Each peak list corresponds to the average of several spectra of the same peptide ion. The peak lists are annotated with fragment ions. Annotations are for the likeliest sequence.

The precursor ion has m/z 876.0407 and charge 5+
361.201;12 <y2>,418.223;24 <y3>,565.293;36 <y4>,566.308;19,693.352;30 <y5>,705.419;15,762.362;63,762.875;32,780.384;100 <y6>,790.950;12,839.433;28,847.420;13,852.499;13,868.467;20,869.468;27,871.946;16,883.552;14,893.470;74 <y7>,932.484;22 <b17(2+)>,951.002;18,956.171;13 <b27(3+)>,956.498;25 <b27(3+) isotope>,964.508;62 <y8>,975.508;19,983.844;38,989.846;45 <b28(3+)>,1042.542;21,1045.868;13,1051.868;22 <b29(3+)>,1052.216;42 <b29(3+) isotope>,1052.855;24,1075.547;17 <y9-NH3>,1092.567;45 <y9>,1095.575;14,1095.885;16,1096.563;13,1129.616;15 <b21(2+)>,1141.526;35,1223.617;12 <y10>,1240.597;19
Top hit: LMLHASQLSLTHPFTGEPLAIHAGLDDTWMQALSQFGWR, fairly high, 90%
Modifications: none; Calculated mass: 4375.1671 Da; Intensity explained: 54%; Bond coverage: 13 of 38; Order not fixed by the main ion series: L1-E17, P18-I21, H22-D27, W38-R39

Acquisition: Sample: Escherichia coli. Peptides were fragmented with HCD.